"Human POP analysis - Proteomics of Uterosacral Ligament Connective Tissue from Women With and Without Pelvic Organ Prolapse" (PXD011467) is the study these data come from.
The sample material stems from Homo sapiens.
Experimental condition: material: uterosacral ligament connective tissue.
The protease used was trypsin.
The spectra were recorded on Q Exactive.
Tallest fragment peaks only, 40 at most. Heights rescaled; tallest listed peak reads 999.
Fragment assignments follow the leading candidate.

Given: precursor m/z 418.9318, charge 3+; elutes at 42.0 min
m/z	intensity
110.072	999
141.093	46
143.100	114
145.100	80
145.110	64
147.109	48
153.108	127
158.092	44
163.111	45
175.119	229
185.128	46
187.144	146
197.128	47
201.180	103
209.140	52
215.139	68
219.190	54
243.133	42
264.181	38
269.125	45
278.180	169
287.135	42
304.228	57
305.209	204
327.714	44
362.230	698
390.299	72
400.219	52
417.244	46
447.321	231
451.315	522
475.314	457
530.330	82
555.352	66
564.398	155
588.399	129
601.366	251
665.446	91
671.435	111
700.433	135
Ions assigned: y1 +R at 175.119, y3 +LE at 417.244, y4 +I at 530.330, y5 +A at 601.366, y6 +V at 700.433, b2 +(+304.21)-LH at 555.352, b2^2 at 278.180, b3^2 +V at 327.714, y1-NH3 at 158.092, y2-NH3 at 287.135, y3-NH3 at 400.219, a1 at 390.299, Imm-H at 110.072, intact tag at 305.209
Candidate sequences:
1) (+304.21)-LHVAILER: 0.99
Modifications: an iTRAQ 8-plex tag on the N-terminus | Chemical formula: C50[13C]7H99N16[15N]O14 | Precursor mass error: -2.1 ppm | Matched intensity: 40% | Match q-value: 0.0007 | Organism: Homo sapiens | Order not shown by the fragments: L1-H2, L6-E7